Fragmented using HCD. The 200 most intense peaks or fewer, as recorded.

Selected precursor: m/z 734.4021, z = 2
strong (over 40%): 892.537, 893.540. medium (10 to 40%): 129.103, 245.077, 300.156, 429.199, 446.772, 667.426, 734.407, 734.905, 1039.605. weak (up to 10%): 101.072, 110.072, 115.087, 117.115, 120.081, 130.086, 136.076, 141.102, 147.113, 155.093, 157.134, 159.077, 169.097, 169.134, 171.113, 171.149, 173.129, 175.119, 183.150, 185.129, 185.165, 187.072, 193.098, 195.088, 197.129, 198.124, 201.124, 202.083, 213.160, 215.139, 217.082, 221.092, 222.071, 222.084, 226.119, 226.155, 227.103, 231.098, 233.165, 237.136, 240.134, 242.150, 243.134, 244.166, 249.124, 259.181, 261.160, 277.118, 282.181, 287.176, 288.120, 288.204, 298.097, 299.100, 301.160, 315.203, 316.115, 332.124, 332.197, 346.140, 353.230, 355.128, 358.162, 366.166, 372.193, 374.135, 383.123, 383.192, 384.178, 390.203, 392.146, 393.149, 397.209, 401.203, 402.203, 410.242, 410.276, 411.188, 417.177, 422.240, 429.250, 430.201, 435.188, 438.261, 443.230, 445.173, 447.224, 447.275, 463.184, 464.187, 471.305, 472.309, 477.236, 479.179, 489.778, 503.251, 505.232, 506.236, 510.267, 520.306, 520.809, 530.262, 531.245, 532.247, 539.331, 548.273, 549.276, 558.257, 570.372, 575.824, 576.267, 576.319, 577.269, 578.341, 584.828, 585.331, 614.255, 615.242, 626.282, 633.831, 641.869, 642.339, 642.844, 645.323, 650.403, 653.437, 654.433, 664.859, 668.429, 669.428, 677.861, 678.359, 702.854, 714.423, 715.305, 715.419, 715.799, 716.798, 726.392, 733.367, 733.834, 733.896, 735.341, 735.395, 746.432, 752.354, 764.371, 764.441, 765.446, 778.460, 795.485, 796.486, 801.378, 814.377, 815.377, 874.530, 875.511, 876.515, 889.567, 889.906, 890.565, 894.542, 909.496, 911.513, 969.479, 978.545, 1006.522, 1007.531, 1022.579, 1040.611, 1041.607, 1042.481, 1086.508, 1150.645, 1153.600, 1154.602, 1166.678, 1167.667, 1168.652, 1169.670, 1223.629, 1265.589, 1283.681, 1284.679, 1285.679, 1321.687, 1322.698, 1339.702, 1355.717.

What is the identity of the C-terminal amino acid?
That is lysine (K).

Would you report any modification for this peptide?
No, there is none to report.

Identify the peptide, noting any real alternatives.
LADEFPQPVRPAK - 98%

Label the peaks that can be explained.
y8 892.537, y8 isotope 893.540, y6 667.426, precursor²⁺ 734.407, precursor²⁺ isotope 734.905, b3 300.156, b4 429.199, y1-H2O 129.103, y9 1039.605, internal DE 245.077, y8²⁺ 446.772, internal PQ 226.119, a5 548.273, internal DEF 392.146, y6 isotope 668.429, b2 185.129, internal ADE 316.115, internal ADEF 463.184, y9 isotope 1040.611, a4 401.203, y8 2nd isotope 894.542, a2 157.134, y4 471.305, y1 147.113, y3 315.203, b5 576.267, y7 795.485, y9²⁺ 520.306, y11 1283.681, imm(F) 120.081, y8²⁺ isotope 447.275, internal EF 277.118, b10 1153.600, y10 1168.652, internal AD 187.072, y8-NH3 875.511, internal PQPVR 578.341, y9²⁺ isotope 520.809, y1-NH3 130.086, y12²⁺ isotope 678.359, y12²⁺ 677.861, y11²⁺ 642.339, a5 isotope 549.276, a4 isotope 402.203, imm(Q) 101.072, y11 isotope 1284.679, b4 isotope 430.201, internal PV-CO 169.134, internal PQ-CO 198.124, y10²⁺ 584.828, b4-H2O 411.188, b10 isotope 1154.602, y11²⁺ isotope 642.844, y7 isotope 796.486, b5 isotope 577.269, internal DEF isotope 393.149, b3 isotope 301.160, internal PQPV 422.240, internal PA 169.097, internal EF-CO 249.124, internal DE-CO 217.082, b5-H2O 558.257, y7-NH3 778.460, internal ADEF isotope 464.187, y5 570.372, y2-NH3 201.124, internal DEF-H2O 374.135, b7 801.378, y8-NH3²⁺ 438.261, internal PV 197.129, y10-H2O²⁺ 575.824, b12 1321.687, internal PA-CO 141.102, y4 isotope 472.309, y10-H2O 1150.645, y11-NH3²⁺ 633.831, internal PVR 353.230, y8-NH3 isotope 876.515, y10²⁺ isotope 585.331, y9-NH3 1022.579, y6 2nd isotope 669.428, y6-NH3 650.403, y11 2nd isotope 1285.679, y9 2nd isotope 1041.607, internal AD-CO 159.077, b12 isotope 1322.698

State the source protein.
Uncharacterized protein C11orf96 (C11orf96, Q7Z7L8), residues 25 to 37.